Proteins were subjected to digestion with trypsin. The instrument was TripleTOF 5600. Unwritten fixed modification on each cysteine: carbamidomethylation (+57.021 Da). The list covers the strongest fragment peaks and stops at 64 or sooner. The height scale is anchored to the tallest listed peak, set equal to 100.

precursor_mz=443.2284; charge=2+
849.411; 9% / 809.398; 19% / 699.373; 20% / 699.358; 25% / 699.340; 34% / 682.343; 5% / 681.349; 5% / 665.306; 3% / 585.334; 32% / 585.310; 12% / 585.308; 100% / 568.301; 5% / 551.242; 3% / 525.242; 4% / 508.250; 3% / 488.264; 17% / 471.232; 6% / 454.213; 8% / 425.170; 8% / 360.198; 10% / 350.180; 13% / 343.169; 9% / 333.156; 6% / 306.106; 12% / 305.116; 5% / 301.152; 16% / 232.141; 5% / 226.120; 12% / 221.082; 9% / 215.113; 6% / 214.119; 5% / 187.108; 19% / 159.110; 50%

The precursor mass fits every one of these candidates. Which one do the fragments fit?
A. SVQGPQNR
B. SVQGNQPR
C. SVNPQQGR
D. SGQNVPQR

SVNPQQGR, labeled C. b and y ions matched to peaks: 3 for A, 3 for B, 8 for C and 0 for D.

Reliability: 99%
Explained peaks: 159.110 (a2), 187.108 (b2), 215.113 (y2-NH3), 232.141 (y2), 301.152 (b3), 343.169 (y3-NH3), 350.180 (y6++), 360.198 (y3), 471.232 (y4-NH3), 488.264 (y4), 508.250 (b5-H2O), 585.310 (y5), 699.358 (y6)